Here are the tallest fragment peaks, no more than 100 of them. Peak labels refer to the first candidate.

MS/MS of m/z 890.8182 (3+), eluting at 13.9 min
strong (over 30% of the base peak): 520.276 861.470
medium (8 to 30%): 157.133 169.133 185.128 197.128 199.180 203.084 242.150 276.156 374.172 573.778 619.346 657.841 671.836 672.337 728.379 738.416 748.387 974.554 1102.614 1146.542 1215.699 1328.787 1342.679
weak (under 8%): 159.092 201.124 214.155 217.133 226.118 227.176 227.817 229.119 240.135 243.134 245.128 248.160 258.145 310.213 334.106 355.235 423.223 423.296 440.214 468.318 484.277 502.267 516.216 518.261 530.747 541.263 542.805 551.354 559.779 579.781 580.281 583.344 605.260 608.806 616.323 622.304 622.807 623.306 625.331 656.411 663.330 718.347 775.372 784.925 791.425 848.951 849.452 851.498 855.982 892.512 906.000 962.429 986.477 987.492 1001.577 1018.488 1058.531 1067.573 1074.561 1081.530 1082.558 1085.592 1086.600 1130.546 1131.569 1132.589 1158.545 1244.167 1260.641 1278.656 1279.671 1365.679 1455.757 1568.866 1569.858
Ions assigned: a2 (157.133); int(PV-28) (169.133); b2 (185.128); int(PV) (197.128); int(IL-28) (199.180); int(LQ-28) (214.155); int(PF-28) (217.133); int(QP) (226.118); int(IL) (227.176); int(LQ) (242.150); int(LE) (243.134); int(PF) (245.128); y2-18 (258.145); y2 (276.156); int(PVI) (310.213); int(GEM(+15.99)) (334.106); int(ILQ) (355.235); int(PFE) (374.172); y3 (423.223); int(PVIL) (423.296); b5-18 (440.214); int(ILQL) (468.318); int(QLLE) (484.277); y4-18 (502.267); y4 (520.276); b6-64 (541.263); y9-18^2+ (542.805); int(PVILQ) (551.354); b11^2+ (573.778); b6 (605.260); y5 (619.346); b12^2+ (622.304); b13-17^2+ (663.330); b13^2+ (671.836); b13^2+ isotope (672.337); b7 (718.347); b14^2+ (728.379); y6 (748.387); b8 (775.372); b15^2+ (784.925); b16^2+ (848.951); b16^2+ isotope (849.452); y7 (861.470); y8 (974.554); b10 (1018.488); b20-17^2+ (1067.573); y9-17 (1085.592); y9-17 isotope (1086.600); y9 (1102.614); b11 (1146.542); y10 (1215.699); y11 (1328.787); b13 (1342.679); b14 (1455.757)
Interpretation: IASGEM(+15.99)LGKDQPVILQLLEVPFEK (prob. 0.99)
PTMs: oxidation on M6; Molecular formula: C121H200N28O37S; Precursor error: -0.8 ppm; Measured neutral mass: 2669.433 Da
Likely interfering peptide: EVPGAPSQNVEVVSFGPWSLDLSTR (3+), giving b2 (229.119); y7 (791.425); y9 (1074.561); y11 (1278.656); y12 (1365.679)

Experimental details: Digestion enzyme: trypsin. Acquisition instrument: Orbitrap Exploris 240.